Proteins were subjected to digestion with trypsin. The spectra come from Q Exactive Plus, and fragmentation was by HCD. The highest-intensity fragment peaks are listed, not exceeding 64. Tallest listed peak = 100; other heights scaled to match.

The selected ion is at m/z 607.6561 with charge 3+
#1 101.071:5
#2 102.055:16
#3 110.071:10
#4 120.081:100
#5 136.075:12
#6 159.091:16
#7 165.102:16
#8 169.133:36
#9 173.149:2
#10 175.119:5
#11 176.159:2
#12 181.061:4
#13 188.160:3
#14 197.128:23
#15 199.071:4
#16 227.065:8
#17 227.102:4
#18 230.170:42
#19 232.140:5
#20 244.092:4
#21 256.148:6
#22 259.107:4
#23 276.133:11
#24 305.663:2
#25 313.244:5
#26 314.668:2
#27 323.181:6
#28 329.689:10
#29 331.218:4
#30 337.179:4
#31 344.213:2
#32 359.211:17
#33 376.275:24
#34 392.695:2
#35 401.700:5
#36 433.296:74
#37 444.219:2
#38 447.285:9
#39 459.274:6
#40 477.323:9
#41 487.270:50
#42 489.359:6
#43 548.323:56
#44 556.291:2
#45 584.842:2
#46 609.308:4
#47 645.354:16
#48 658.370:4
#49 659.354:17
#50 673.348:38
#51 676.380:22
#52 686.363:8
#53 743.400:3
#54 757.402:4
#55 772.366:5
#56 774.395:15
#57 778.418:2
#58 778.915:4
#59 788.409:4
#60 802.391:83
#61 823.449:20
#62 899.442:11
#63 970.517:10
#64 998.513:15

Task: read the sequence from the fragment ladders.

With m/z 607.6561 and charge 3+, the precursor has a neutral mass of 1819.946 Da.

y ions in order from the C-terminus, measured from water plus a proton (19.018):
y1 376.275: +357.257 = K(+229.16)
y2 433.296: +57.021 = G
y3 548.323: +115.027 = D
y4 676.380: +128.057 = Q
y5 823.449: +147.069 = F
Last y ion to MH+: 997.50 = a gap that this step does not resolve

Here is the b series, read from the N-terminus and starting from a proton (1.007):
b1 359.211: +358.204 = E with the terminal +229.16
b2 487.270: +128.059 = Q
b3 673.348: +186.078 = W
b4 802.391: +129.043 = E
b5 899.442: +97.051 = P
b6 998.513: +99.071 = V

We match the spectrum to [TMT6plex]-EQWEPVFQDGK[TMT6plex], calculated mass 1819.951 Da.

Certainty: 99%
Matched peaks: 101.07: Imm-Q, 102.06: Imm-E, 120.08: Imm-F, 159.09: Imm-W, 169.13: int. PV-CO, 197.13: int. PV, 227.10: int. EP, 230.17: intact tag, 244.09: int. QD, 276.13: int. FQ, 329.69: y(4)-H2O^2+, 331.22: a(1), 359.21: b(1), 376.28: y(1), 433.30: y(2), 459.27: a(2), 487.27: b(2), 548.32: y(3), 645.35: a(3), 658.37: y(4)-H2O, 659.35: y(4)-NH3, 673.35: b(3), 676.38: y(4), 774.40: a(4), 802.39: b(4), 823.45: y(5), 899.44: b(5), 970.52: a(6), 998.51: b(6)